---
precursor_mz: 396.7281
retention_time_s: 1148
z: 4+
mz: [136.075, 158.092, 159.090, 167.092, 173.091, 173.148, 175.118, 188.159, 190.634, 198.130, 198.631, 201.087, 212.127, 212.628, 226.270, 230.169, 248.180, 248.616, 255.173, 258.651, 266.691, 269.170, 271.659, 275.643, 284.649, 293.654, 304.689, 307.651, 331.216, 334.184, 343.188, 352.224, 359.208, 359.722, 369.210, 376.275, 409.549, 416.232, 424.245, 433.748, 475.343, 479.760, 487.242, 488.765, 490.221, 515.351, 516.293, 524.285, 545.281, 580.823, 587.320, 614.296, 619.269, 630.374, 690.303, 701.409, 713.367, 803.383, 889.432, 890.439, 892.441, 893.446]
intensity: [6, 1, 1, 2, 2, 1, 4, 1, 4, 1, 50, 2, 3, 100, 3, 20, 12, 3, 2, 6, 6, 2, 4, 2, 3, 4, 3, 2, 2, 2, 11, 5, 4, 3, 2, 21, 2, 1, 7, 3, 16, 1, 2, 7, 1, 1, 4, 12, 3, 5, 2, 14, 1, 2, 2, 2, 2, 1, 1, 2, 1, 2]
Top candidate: [TMT6plex]-H[Carbamidomethyl]IAEEADRK[TMT6plex] [very likely, 90%]
Mass error: -0.0 ppm | Share of listed intensity explained: 50% | Bonds covered: 7 of 8 | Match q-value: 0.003 | Residues whose order the peaks leave open: A6-D7
Assignments: 212.628 [b1++] | 376.275 [y1] | 230.169 [cleaved tag] | 524.285 [y7++] | 488.765 [y6++] | 424.245 [b1] | 266.691 [y2++] | 580.823 [y8++] | 359.722 [y4++] | 304.689 [b3++] | 201.087 [AE internal] | 269.170 [b2++] | 173.091 [AE-CO internal] | 369.210 [b4++] | 701.409 [y4-NH3] | 630.374 [y3-NH3] | 479.760 [y6-H2O++] | 515.351 [y2-NH3]

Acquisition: Organism: Homo sapiens. Sample details: strain: SaOS-2; material: osteosarcoma cells; tmt mix: MST4 overexpression and empty vector control, three replicates each. Protease used: trypsin. The instrument was Orbitrap Fusion, and the fragmentation method was HCD.